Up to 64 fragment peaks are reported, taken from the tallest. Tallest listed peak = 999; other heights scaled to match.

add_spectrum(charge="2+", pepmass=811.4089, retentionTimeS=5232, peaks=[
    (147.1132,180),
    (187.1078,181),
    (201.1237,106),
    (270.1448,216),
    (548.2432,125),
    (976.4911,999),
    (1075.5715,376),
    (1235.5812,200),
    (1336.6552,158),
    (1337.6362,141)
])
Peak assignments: 147.1132 is y(1) +K | 976.4911 is y(9) | 1075.5715 is y(10) +V | 1235.5812 is y(11) +C[Carbamidomethyl] | 1336.6552 is y(12) +T | 187.1078 is b(2) +VS | 201.1237 is int. VT
Best candidate: VSVTC[Carbamidomethyl]VGTDTQDIVK, probability 90%
Chemical formula: C67H116N18O26S
Monoisotopic mass: 1620.8029 Da
Protein: Patterned Expression Site (pes-8, A0A4V0INE6)
Measured neutral mass: 1620.803 Da
Order not shown by the fragments: V1-S2, G7-V14

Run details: The biological material was derived from Caenorhabditis elegans. Sample conditions: material: whole animals, neuronal proteins labelled by TurboID; genotype: pan-neuronal pkc-1(A160E) gain of function; pan-neuronal TurboID; time: young adult; extract: streptavidin-enriched proteins, total peptides. Proteins were proteolysed with trypsin. Fragmentation was carried out by HCD, with Q Exactive HF as the instrument.